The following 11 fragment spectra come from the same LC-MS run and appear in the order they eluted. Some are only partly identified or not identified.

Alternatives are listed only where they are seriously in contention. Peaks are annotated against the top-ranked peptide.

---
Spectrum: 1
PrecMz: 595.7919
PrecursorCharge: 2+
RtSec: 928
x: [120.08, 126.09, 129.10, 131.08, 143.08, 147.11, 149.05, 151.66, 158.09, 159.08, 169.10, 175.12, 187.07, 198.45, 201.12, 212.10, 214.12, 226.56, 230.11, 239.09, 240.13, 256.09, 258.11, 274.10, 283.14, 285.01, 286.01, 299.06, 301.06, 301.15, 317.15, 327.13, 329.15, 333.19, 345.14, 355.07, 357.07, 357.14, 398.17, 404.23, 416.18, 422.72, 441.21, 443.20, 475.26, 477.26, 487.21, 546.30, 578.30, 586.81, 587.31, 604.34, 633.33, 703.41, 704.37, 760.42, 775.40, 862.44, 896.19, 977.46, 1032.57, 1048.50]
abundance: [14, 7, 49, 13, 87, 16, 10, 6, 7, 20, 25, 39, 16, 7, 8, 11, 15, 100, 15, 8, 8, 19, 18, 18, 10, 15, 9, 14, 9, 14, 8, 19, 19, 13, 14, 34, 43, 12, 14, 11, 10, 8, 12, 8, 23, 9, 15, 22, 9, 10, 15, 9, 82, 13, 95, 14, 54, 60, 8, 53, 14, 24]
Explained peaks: 147.11 y1+, 704.37 y6+, 775.40 y7+, 187.07 b2+, 258.11 b3+, 345.14 b4+, 416.18 b5+, 487.21 b6+, 129.10 y1-H2O+, 327.13 b4-H2O+, 398.17 b5-H2O+, 159.08 a2+, 230.11 a3+, 317.15 a4+, 301.15 int. ASAA
Possible identities:
1) EGASAAETNRGK (more likely than not)

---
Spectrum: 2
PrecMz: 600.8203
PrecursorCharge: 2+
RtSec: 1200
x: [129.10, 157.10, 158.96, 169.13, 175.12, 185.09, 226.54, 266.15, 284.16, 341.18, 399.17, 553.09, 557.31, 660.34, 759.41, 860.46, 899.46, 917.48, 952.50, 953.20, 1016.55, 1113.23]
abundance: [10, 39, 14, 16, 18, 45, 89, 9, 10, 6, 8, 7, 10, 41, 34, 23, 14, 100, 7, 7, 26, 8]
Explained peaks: 175.12 y1+, 860.46 y7+, 1016.55 y9+, 557.31 y10++, 185.09 b2+, 341.18 b4+, 157.10 a2+
Possible identities:
1) SPGVRGSLE[Methyl]ER (less likely)
2) SPGVRGSLEE[Methyl]R (less likely)
3) SPGVR[Methyl]GSLEER (less likely)
The doubt is over which residue is modified.

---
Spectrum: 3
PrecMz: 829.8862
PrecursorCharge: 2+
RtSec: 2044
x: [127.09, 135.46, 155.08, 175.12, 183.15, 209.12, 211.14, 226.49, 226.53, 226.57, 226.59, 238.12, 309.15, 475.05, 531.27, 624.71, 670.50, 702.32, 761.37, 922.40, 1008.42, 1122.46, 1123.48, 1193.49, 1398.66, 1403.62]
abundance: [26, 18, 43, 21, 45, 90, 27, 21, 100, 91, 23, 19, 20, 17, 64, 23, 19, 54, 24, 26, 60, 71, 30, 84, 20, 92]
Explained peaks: 175.12 y1+, 531.27 y4+, 1008.42 y8+, 1122.46 y9+, 1193.49 y10+, 1403.62 y12+, 702.32 y12++, 155.08 b2+, 238.12 b3-H2O+, 127.09 a2+, 183.15 int. PL-CO, 211.14 int. PL
Possible identities:
1) GPTPLANSC[Carbamidomethyl]TEPC[Carbamidomethyl]VR (almost certain)
Formula: C67H111N21O24S2
Calculated monoisotopic mass: 1657.7552 Da
Bond coverage: 7 of 14
Peptide ends: one end was not made by the enzyme
Order taken from the database: G1-P2, P4-L5, S8-E11, P12-V14

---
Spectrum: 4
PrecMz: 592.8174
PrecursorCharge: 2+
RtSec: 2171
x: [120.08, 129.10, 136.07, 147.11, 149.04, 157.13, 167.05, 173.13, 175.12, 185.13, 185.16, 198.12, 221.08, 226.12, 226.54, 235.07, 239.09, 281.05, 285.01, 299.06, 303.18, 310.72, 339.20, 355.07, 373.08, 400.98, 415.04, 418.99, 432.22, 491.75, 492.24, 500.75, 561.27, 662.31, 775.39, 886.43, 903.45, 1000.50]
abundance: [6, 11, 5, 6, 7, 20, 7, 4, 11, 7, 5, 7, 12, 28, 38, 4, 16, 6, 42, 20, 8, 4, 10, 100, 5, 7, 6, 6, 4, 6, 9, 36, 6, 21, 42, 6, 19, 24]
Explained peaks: -
Possible identities: unidentified

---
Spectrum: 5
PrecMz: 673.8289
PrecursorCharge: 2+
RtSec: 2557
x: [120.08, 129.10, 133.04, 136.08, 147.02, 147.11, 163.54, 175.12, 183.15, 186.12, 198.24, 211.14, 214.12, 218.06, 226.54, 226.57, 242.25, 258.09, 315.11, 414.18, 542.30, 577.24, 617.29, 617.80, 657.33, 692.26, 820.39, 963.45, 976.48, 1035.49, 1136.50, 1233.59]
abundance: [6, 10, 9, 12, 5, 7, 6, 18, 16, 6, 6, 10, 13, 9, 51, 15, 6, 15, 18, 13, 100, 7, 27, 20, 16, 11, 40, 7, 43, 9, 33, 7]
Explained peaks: 175.12 y1+, 542.30 y5+, 657.33 y6+, 820.39 y7+, 976.48 y9+, 1136.50 y10+, 617.29 y11++, 211.14 b2+, 183.15 a2+, 218.06 int. C[Carbamidomethyl]G, 258.09 int. PC[Carbamidomethyl], 315.11 int. PC[Carbamidomethyl]G, 414.18 int. PC[Carbamidomethyl]GV, 577.24 int. PC[Carbamidomethyl]GVY, 133.04 immonium C(cam), 136.08 immonium Y
Possible identities:
1) LPC[Carbamidomethyl]GVYDPAQAR (almost certain)
Formula: C58H91N17O18S
Calculated monoisotopic mass: 1345.6449 Da
Bond coverage: 7 of 11
Peptide ends: one end was not made by the enzyme
Order taken from the database: G4-V5, P8-A11

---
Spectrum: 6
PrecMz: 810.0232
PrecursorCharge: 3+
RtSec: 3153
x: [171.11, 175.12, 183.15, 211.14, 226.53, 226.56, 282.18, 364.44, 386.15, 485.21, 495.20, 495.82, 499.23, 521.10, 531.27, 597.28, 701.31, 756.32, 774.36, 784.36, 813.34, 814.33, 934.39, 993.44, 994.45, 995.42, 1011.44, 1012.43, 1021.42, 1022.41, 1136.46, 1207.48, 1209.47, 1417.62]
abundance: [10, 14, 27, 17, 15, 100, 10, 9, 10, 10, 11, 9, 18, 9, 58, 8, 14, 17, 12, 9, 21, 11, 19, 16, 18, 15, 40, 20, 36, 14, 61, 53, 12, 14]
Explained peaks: 175.12 y1+, 531.27 y4+, 774.36 y6+, 934.39 y7+, 1021.42 y8+, 1136.46 y9+, 1207.48 y10+, 1417.62 y12+, 211.14 b2+, 499.23 b4+, 756.32 b6+, 813.34 b7+, 1011.44 b9+, 993.44 b9-H2O+, 183.15 a2+, 282.18 int. PLA, 386.15 int. PC[Carbamidomethyl]Q, 994.45 b9-H2O+ 13C
Possible identities:
1) LPC[Carbamidomethyl]QPC[Carbamidomethyl]GPTPLAN[Deamidated]SC[Carbamidomethyl]NEPC[Carbamidomethyl]VR (almost certain)
Formula: C98H158N30O34S4
Calculated monoisotopic mass: 2427.0440 Da
Bond coverage: 12 of 20
Order taken from the database: L1-P2, C3-Q4, P5-C6, P8-T9, P10-L11, N16-E17, P18-V20

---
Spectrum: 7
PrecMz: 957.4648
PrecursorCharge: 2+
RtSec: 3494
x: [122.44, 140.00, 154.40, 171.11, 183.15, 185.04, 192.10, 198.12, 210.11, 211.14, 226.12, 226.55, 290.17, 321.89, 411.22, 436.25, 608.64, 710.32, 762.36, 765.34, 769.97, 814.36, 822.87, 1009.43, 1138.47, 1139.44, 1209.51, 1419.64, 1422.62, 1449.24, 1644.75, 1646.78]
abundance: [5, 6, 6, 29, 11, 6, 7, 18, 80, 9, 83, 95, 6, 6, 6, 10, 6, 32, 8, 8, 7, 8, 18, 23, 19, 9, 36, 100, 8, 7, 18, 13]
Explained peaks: 762.36 y6+, 1009.43 y8+, 1138.47 y9+, 1209.51 y10+, 1419.64 y12+, 710.32 y12++, 1644.75 y14+, 822.87 y14++, 171.11 b2+, 765.34 y13-H2O++, 814.36 y14-NH3++, 183.15 int. PI-CO, 198.12 int. PQ-CO, 211.14 int. PI, 226.12 int. PQ, 436.25 int. PQPI
Possible identities:
1) VAVPQPIAESC[Carbamidomethyl]NELC[Carbamidomethyl]AR (highly likely)
Formula: C79H132N24O27S2
Calculated monoisotopic mass: 1912.9135 Da
Bond coverage: 7 of 16
Peptide ends: one end was not made by the enzyme
Order taken from the database: V1-A2, P4-Q5, P6-I7, S10-C11, N12-R17

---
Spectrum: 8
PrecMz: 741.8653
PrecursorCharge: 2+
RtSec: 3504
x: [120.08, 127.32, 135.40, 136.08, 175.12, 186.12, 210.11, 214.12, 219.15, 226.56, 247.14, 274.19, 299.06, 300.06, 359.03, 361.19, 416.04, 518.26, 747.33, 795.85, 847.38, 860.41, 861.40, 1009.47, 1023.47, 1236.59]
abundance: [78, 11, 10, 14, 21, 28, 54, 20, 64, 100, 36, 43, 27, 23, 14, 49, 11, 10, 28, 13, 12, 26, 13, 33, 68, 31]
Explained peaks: -
Possible identities: no peptide assigned

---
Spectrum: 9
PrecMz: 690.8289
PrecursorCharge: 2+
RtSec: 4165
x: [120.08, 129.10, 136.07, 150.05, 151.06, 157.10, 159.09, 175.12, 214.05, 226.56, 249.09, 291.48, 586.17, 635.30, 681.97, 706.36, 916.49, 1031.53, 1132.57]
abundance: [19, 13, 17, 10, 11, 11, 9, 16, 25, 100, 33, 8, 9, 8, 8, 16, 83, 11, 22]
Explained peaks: -
Possible identities: unassigned

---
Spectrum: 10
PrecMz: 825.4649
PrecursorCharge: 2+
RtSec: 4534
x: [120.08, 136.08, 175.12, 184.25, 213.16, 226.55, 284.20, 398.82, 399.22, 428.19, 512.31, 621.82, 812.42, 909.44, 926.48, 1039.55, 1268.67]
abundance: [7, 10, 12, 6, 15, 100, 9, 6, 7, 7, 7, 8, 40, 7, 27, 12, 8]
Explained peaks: 175.12 y1+, 812.42 y8+, 926.48 y9+, 1039.55 y10+, 213.16 b2+, 284.20 b3+, 909.44 y9-NH3+, 399.22 int. LAVD
Possible identities:
1) VLAVDLLNPSPAAE[Methyl]AR (less likely)

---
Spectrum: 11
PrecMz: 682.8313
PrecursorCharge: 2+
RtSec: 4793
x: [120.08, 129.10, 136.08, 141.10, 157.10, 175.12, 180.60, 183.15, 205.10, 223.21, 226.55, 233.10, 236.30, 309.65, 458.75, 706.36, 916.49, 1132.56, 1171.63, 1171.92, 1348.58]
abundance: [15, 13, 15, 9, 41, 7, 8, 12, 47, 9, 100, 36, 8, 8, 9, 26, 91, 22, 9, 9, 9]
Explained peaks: -
Possible identities: no peptide assigned

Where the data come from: Sample conditions: material: tomb wall material. Proteins were digested with trypsin. Spectra were acquired by HCD fragmentation; the instrument was Orbitrap Exploris 480.